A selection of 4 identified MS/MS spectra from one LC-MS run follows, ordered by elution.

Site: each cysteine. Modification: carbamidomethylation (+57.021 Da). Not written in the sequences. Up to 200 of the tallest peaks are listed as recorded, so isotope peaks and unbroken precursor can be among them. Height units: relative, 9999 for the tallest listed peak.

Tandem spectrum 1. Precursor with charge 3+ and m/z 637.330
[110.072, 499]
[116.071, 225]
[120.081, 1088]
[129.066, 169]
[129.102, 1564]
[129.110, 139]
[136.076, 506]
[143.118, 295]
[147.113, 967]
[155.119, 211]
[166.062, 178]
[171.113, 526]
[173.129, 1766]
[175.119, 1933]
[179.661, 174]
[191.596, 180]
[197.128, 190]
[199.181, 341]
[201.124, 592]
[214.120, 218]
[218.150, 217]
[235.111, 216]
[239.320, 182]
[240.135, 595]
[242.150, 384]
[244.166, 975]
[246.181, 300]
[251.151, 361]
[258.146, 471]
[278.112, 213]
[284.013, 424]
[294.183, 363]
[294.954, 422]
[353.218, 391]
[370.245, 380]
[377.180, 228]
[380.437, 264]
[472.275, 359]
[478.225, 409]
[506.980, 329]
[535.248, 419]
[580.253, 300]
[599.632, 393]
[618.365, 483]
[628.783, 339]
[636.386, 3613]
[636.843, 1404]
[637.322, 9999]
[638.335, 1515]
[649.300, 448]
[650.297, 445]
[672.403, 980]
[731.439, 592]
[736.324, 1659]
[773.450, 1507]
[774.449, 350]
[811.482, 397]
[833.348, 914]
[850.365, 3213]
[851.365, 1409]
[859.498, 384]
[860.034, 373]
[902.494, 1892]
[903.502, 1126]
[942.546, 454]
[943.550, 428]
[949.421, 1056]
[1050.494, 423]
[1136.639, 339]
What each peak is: y1 175.12, y3 377.18, y4 478.23, y5 535.25, y6 649.30, y7 736.32, y8 850.37, y9 949.42, y10 1050.49, b3 370.25, b5 618.37, b6 731.44, b7 859.50, y8-NH3 833.35, b2-NH3 240.14, b3-NH3 353.22, b8-H2O 942.55, b8-NH3²⁺ 472.28, int TV-CO 173.13, int TV 201.12, int VN 214.12, int QL 242.15, imm F 120.08, y6+i 650.30, y8+i 851.37, b8-H2O+i 943.55
Suggested sequence: KQLFTLQTVNSNGTSDR at M+1
Est. probability: 85%
Could also be: anything else (confidence 15%)
Chemical formula: C80H133N25O29
Explained intensity: 37%
Backbone bonds with an ion: 12 of 16
Species: Homo sapiens

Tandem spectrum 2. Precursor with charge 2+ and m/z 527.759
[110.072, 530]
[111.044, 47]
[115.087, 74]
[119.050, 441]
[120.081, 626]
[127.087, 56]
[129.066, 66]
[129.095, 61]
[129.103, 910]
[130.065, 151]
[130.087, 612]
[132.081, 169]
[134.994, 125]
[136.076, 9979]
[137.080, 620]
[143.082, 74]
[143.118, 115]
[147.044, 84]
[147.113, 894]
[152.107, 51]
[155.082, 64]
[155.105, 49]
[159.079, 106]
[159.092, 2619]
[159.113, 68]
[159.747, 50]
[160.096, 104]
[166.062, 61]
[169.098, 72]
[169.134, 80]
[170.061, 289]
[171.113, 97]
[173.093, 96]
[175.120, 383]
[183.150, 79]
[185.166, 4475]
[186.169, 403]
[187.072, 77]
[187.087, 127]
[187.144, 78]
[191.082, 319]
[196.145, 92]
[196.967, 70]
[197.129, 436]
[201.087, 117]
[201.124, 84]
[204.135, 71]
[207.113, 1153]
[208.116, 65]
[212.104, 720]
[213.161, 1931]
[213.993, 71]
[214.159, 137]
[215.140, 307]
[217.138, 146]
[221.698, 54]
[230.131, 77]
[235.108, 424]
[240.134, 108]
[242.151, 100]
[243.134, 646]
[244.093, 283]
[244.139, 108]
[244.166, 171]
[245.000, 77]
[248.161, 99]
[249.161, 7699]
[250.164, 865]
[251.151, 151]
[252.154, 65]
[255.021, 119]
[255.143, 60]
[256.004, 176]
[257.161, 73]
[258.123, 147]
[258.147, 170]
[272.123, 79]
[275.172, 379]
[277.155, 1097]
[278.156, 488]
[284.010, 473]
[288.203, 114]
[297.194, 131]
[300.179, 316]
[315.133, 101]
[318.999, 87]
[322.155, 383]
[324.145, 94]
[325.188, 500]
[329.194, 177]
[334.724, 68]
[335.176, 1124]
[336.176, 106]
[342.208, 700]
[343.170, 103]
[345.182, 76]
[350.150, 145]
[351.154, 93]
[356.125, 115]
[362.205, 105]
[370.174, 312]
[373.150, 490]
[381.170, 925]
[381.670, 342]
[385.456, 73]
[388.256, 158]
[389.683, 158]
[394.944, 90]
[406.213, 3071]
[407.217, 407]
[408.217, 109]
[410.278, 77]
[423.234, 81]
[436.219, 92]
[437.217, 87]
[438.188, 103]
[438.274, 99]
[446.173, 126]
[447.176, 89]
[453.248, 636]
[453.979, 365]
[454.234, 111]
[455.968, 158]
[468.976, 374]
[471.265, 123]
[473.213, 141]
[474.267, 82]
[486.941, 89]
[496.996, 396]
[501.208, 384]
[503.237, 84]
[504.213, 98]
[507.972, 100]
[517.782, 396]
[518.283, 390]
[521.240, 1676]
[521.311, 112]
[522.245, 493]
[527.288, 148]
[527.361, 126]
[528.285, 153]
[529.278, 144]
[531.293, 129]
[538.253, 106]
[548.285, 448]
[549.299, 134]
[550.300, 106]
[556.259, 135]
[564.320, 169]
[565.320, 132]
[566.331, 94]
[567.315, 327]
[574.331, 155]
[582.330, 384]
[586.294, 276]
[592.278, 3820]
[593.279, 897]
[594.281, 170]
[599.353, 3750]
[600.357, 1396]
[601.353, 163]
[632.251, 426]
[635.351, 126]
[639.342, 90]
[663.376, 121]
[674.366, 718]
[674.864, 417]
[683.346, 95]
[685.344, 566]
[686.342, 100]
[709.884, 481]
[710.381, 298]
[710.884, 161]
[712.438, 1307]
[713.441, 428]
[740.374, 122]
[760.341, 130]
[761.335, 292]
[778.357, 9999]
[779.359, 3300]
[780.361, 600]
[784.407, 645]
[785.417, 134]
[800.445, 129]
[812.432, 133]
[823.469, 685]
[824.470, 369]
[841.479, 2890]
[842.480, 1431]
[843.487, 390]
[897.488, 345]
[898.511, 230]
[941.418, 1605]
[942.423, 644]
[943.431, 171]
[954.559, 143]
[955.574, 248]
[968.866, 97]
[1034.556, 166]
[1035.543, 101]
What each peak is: y1 147.11, y3 335.18, y4 406.21, y5 521.24, y6 592.28, y7 778.36, y7²⁺ 389.68, y8 941.42, b2 277.16, y1-H2O 129.10, y1-NH3 130.09, y5-NH3 504.21, y7-H2O 760.34, y7-NH3 761.34, y7-NH3²⁺ 381.17, a2 249.16, int AG 129.07, int AD-CO 159.08, int AD 187.07, int WA-CO 230.13, int DAG 244.09, int WA 258.12, int ADAG 315.13, int YW-CO 322.16, int YW 350.15, int WAD 373.15, imm Y 136.08, imm W 159.09, imm Y+i 137.08, imm W+i 160.10, a2+i 250.16, b2+i 278.16, y3+i 336.18, y7-NH3²⁺+i 381.67, y4+i 407.22, y4+2i 408.22, y5+i 522.25, y6+i 593.28, y6+2i 594.28, y7+i 779.36, y7+2i 780.36, y8+i 942.42, y8+2i 943.43
Suggested sequence: LYWADAGMK
Est. probability: 99%
Chemical formula: C49H71N11O13S
Explained intensity: 54%
Backbone bonds with an ion: 7 of 8
Species: Homo sapiens
Probable second peptide in the scan: PVLM(ox)ALAEGPGAEGPR [z=3] - y1 175.12, b2 197.13, y3 329.19, b5 528.29, y5 529.28, y6 586.29, y7 683.35, y8 740.37

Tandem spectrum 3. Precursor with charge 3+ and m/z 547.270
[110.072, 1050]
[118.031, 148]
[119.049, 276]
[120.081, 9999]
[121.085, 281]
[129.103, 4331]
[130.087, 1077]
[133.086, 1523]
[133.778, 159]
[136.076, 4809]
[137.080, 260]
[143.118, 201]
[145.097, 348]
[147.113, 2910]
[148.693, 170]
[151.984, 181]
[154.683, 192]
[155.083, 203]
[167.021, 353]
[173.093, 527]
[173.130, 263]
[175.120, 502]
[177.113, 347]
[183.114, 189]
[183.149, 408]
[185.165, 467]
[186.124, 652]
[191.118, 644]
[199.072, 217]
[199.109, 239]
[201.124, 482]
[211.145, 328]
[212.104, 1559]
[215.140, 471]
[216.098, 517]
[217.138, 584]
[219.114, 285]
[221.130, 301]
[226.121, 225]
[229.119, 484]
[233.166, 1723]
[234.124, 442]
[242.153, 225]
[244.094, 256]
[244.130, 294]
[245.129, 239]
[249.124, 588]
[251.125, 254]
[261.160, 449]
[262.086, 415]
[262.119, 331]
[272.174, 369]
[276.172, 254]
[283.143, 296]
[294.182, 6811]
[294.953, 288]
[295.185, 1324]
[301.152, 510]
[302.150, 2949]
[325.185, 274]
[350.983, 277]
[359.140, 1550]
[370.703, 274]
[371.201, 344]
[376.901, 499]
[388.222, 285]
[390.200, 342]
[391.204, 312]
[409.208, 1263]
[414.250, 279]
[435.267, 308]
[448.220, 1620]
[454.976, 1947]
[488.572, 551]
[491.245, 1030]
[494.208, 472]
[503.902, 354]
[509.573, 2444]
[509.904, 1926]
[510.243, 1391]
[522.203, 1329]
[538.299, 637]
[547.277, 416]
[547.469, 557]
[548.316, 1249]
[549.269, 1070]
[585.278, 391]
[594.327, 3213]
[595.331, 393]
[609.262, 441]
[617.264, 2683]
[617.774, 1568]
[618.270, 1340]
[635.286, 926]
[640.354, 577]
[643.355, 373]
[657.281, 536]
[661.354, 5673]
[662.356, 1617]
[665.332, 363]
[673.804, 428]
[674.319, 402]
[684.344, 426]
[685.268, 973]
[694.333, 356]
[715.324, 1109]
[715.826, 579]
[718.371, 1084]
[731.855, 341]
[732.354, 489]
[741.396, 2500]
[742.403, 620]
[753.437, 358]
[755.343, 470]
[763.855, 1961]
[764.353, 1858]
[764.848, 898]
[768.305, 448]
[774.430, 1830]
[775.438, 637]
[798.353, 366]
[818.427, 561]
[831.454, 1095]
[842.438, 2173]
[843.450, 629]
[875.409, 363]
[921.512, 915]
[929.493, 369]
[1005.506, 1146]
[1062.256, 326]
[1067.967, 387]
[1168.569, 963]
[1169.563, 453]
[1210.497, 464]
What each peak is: y1 147.11, y2 294.18, y3 409.21, y5 594.33, y6 741.40, y6²⁺ 371.20, y7 842.44, y8 1005.51, y9 1168.57, y11²⁺ 715.32, y12²⁺ 763.86, y12³⁺ 509.57, b2 211.15, b3 325.19, b5 635.29, b6 798.35, b11²⁺ 673.80, y1-H2O 129.10, y1-NH3 130.09, y2-H2O 276.17, y12-CH4SO²⁺ 731.86, y12-NH3²⁺ 755.34, a2 183.15, int GK 186.12, int PN 212.10, int TF-CO 221.13, int KD 244.13, int TF 249.12, int NM(ox) 262.09, int GKD 301.15, int PNM(ox) 359.14, int FGKD 448.22, int PNM(ox)Y 522.20, int PNM(ox)YY 685.27, imm F 120.08, imm Y 136.08, imm F+i 121.09, imm Y+i 137.08, y2+i 295.19, y12³⁺+i 509.90, y12³⁺+2i 510.24, y5+i 595.33, y11²⁺+i 715.83, y12-CH4SO²⁺+i 732.35, y6+i 742.40, y12²⁺+i 764.35, y12²⁺+2i 764.85, y9+i 1169.56
Suggested sequence: IPNM(ox)YYTFGKDFK
Est. probability: 99%
Chemical formula: C78H110N16O21S
Explained intensity: 56%
Backbone bonds with an ion: 11 of 12
Species: Homo sapiens

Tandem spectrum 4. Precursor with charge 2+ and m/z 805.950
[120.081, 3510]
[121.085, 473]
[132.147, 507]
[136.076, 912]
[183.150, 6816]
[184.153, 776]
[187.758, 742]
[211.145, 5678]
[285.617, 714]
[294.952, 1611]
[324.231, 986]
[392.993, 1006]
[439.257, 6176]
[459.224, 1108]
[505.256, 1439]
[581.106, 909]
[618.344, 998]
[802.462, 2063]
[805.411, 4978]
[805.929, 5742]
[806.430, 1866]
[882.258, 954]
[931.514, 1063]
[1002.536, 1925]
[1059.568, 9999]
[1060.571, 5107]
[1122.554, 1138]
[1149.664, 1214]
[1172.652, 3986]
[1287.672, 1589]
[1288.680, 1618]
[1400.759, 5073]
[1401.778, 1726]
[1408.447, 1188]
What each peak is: y4 505.26, y5 618.34, y7 802.46, y8 931.51, y9 1002.54, y10 1059.57, y11 1172.65, y12 1287.67, y13 1400.76, b2 211.15, b3 324.23, b4 439.26, a2 183.15, a2+i 184.15, y10+i 1060.57, y12+i 1288.68
Suggested sequence: PILDLGAEALIMQAR
Est. probability: 90%
Chemical formula: C71H123N19O21S
Explained intensity: 65%
Backbone bonds with an ion: 9 of 14
Species: Homo sapiens

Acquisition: The sample analysed here came from Homo sapiens. The protease here was trypsin. Peptide fragmentation: HCD.